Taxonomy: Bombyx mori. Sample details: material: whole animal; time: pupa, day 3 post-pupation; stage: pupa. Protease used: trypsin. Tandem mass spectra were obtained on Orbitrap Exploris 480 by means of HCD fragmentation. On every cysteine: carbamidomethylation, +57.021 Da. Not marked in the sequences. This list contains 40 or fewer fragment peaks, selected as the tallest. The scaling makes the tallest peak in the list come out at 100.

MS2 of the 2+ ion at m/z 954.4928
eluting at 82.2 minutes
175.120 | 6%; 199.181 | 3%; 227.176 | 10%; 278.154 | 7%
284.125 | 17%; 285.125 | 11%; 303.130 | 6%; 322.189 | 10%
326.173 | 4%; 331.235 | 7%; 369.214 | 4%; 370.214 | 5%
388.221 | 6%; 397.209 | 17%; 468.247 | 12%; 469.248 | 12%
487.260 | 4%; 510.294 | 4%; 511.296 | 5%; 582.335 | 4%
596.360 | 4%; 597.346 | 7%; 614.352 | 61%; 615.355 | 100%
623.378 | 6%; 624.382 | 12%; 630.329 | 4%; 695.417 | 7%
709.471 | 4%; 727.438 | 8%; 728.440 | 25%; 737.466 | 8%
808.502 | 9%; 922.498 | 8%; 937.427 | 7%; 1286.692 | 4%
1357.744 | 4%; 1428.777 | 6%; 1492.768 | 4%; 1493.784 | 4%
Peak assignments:
m/z 278.154: y2
m/z 1492.768: y13
m/z 303.130: b4
m/z 487.260: b6
m/z 615.355: y5-H2O
m/z 1286.692: y11-CH4SO
m/z 1428.777: y13-CH4SO
m/z 285.125: b4-H2O
m/z 469.248: b6-H2O
m/z 922.498: precursor-CH4SO 2+
m/z 1493.784: y13 iso1
Leading candidate: SGTGIAAM(+15.99)SVMRPELIMK
How sure: tentative, 40%
Runners-up: SGTGIAAMSVM(+15.99)RPELIMK - doubtful, 15%
The fragments leave the site open.